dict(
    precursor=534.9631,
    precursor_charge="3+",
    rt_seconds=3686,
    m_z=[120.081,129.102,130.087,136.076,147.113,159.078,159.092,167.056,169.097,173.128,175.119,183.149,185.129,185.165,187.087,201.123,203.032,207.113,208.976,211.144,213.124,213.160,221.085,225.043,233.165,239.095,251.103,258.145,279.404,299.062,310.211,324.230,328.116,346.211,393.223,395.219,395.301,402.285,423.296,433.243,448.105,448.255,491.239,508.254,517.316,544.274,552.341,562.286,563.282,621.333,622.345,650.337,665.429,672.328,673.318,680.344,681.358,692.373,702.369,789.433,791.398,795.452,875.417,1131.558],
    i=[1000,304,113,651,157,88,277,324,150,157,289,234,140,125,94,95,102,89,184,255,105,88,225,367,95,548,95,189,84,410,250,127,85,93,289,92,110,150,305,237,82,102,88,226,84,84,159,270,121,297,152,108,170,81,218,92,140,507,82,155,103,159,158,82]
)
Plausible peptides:
- LPLVIEFTQESAQK (near certain, 99%)
Mods: none
Molecular formula: C73H119N17O23
Monoisotopic mass: 1601.8665 Da
Precursor error: +0.6 ppm
Cleavages seen: 9 of 13
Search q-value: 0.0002
Protein: Protein disulfide-isomerase (RRG08_033100, A0AAE1BBT3)
Order not fixed by the main ion series: L1-P2, I5-E6, T8-Q9, A12-Q13
Fragment matches: imm F (120.08), b4 (423.30), y1-H2O (129.10), y5 (562.29), b2 (211.14), y4 (433.24), a2 (183.15), y6-NH3 (673.32), y2-NH3 (258.15), b6 (665.43), internal PLVIE (552.34), y1 (147.11), b3 (324.23), y1-NH3 (130.09), a4 (395.30), y7 (791.40), y3 (346.21), y5-H2O (544.27), y6-H2O (672.33)

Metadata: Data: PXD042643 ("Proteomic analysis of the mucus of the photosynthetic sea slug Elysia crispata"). The sample was obtained from Elysia crispata. Conditions of this sample: material: mucus; time: adult. The peptides result from digestion with trypsin. Fragmentation: HCD; instrument: Q Exactive.